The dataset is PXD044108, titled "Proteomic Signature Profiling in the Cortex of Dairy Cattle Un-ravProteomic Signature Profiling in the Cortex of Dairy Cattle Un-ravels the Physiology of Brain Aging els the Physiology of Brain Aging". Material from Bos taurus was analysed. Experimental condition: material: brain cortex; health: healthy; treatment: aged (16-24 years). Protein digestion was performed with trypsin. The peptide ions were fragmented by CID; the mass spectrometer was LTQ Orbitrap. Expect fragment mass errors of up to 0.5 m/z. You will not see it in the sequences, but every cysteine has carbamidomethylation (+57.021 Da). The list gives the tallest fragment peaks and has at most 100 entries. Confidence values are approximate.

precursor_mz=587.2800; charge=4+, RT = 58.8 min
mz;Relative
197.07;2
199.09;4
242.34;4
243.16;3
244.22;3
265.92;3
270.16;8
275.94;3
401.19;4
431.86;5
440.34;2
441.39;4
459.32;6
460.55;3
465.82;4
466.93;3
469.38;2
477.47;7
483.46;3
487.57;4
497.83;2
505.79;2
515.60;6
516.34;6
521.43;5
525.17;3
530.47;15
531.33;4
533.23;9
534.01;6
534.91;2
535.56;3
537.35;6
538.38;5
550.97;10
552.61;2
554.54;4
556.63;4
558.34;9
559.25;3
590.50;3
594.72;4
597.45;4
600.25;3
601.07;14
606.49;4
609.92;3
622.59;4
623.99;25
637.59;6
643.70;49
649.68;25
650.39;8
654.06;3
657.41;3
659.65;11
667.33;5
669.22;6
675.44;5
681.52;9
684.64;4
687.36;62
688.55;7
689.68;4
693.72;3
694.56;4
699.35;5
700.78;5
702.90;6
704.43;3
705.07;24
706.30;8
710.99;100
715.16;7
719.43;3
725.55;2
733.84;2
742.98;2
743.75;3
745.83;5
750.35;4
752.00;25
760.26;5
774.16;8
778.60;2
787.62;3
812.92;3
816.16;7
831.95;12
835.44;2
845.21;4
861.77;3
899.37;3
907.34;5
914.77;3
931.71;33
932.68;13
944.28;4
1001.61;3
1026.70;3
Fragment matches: 244.22 y2 +PK, 601.07 y5 +DLE, 623.99 y11++, 659.65 y12++ +A, 710.99 y19+++, 401.19 b4, 530.47 b5 +E, 550.97 b10++, 687.36 b13++ +SEG, 643.70 y17-H2O+++ or y17-NH3+++, 649.68 y17+++ or b12-H2O++, 531.33 b5 iso1
ID: DTALEQKDQASEGKDEDLEPK [firm]
PTMs: none; Molecular formula: C96H156N26O42; Calculated monoisotopic mass: 2345.0870 Da; Precursor mass error: +1.6 ppm; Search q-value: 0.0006; Species: Bos taurus; Precursor neutral mass: 2345.091 Da; Order taken from the database: D1-T2, A3-L4, Q6-Q9, S11-G13, K14-E16, D17-E19, P20-K21